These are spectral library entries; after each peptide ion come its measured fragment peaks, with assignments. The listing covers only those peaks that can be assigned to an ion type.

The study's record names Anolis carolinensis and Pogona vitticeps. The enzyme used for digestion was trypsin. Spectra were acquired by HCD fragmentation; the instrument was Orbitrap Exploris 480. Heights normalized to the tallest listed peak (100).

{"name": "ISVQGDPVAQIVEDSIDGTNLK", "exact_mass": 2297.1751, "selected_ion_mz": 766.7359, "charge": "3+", "peaks": [[129.103,63,"y1-H2O"],[130.087,21,"y1-NH3"],[147.113,33,"y1"],[169.134,15,"internal PV-CO"],[173.129,20,"a2"],[197.129,20,"internal PV"],[200.104,44,"internal AQ"],[201.125,30,"b2"],[228.135,17,"internal VQ"],[229.119,23,"internal VE"],[374.241,16,"y3"],[396.226,21,"internal PVAQ"],[532.312,62,"y5"],[600.304,45,"b6"],[647.339,81,"y6"],[697.352,25,"b7"],[760.417,35,"y7"],[796.424,63,"b8"],[847.454,44,"y8"],[867.463,37,"b9"],[962.484,65,"y9"],[977.509,18,"b10-H2O"],[978.500,17,"b10-NH3"],[995.524,83,"b10"],[1073.517,25,"y10-H2O"],[1091.524,100,"y10"],[1108.604,23,"b11"],[1190.598,63,"y11"],[1303.669,16,"y12"],[1304.681,18,"y12 iso1"]]}
Match probability: 0.99

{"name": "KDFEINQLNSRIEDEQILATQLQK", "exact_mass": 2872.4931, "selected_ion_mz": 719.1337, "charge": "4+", "peaks": [[129.103,23,"y1-H2O"],[147.114,12,"y1"],[258.145,9,"y2-NH3"],[275.172,11,"y2"],[301.152,7,"internal ATQ"],[388.257,14,"y3"],[401.244,7,"y7^2+"],[414.237,8,"internal LATQ"],[516.317,10,"y4"],[520.241,10,"b4"],[617.365,42,"y5"],[633.322,14,"b5"],[670.393,8,"y6-H2O"],[688.401,100,"y6"],[747.369,9,"b6"],[783.476,7,"y7-H2O"],[794.412,11,"b13^2+"],[801.486,80,"y7"],[843.421,11,"b14-NH3^2+"],[851.927,31,"b14^2+"],[858.402,8,"b7-NH3"],[875.428,14,"b7"],[907.937,7,"b15-NH3^2+"],[914.575,18,"y8"],[916.445,44,"b15^2+"],[971.482,9,"b8-NH3"],[971.971,21,"b16-NH3^2+"],[980.478,97,"b16^2+"],[1028.511,9,"b17-NH3^2+"]]}
Match probability: 0.99

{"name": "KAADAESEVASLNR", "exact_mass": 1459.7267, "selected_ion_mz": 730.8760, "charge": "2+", "peaks": [[143.082,8,"internal AA"],[175.120,21,"y1"],[183.113,7,"b2-NH3"],[200.139,26,"b2"],[253.166,8,"b3-H2O"],[258.109,8,"internal AAD"],[271.176,17,"b3"],[289.162,8,"y2"],[369.183,7,"b4-NH3"],[386.206,35,"b4"],[489.281,21,"y4"],[560.318,33,"y5"],[586.284,23,"b6"],[659.382,29,"y6"],[673.311,7,"b7"],[721.864,29,"p-H2O^2+"],[722.361,43,"p-NH3^2+"],[788.421,22,"y7"],[875.461,80,"y8"],[901.424,12,"b9"],[972.470,7,"b10"],[1004.507,66,"y9"],[1075.542,75,"y10"],[1190.563,48,"y11"],[1261.606,100,"y12"],[1332.639,91,"y13"]]}
Match probability: 0.99